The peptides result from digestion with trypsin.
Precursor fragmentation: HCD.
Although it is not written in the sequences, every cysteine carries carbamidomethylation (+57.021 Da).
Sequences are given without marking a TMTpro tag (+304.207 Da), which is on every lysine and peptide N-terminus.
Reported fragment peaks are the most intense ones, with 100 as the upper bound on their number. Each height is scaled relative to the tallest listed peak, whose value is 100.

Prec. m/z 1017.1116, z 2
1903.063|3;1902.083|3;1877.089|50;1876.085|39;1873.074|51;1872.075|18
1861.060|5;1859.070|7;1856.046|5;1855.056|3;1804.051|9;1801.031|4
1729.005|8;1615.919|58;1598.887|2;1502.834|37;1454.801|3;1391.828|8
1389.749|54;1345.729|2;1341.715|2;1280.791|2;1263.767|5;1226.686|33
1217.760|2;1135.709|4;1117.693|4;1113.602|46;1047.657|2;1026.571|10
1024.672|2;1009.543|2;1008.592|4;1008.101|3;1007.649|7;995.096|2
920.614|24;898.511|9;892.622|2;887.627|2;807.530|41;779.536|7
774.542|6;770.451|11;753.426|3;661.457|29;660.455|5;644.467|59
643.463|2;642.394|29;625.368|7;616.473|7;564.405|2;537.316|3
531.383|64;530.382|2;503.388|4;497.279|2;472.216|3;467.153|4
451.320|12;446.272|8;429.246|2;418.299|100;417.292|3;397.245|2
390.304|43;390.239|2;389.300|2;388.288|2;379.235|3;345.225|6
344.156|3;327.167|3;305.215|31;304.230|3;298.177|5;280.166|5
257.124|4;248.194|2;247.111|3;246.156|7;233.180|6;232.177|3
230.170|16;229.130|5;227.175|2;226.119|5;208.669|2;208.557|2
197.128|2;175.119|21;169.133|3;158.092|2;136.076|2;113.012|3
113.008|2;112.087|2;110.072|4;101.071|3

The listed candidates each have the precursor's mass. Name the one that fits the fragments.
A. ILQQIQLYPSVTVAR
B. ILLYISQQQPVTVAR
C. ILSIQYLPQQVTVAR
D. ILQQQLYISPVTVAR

B, ILLYISQQQPVTVAR. How many b and y ions match? 9 for A, 22 for B, 11 for C and 11 for D.

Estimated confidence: firm
Fragment ions:
b1	418.299
b2	531.383
b3	644.467
y14	1615.919
y12	1389.749
y10	1113.602
a1	390.304
b4	807.530
y13	1502.834
y11	1226.686
whole tag	305.215
y6	642.394
b5	920.614
y1	175.119
y7	770.451
y9	1026.571
y8	898.511
y4	446.272
b9	1391.828
y2	246.156
y6-NH3	625.368
a4	779.536
a3	616.473
b6	1007.649
y3	345.225
internal QP	226.119
b8	1263.767
internal PVT	298.177
y2-NH3	229.130
internal PVT-H2O	280.166
a2	503.388
b7	1135.709
precursor-NH3^2	1008.592
b7-H2O	1117.693
internal QQ	257.124
internal SQQ	344.156
y7-NH3	753.426
internal PV-CO	169.133
precursor-H2O^2	1008.101
internal SQQQ	472.216
Imm-Q	101.071
y9-NH3	1009.543
y14-NH3	1598.887
Imm-Y	136.076
internal PVTV	397.245
internal LLY	390.239
internal LL	227.175
y1-NH3	158.092
a5	892.622
internal PV	197.128
y4-NH3	429.246
Imm-R-NH3	112.087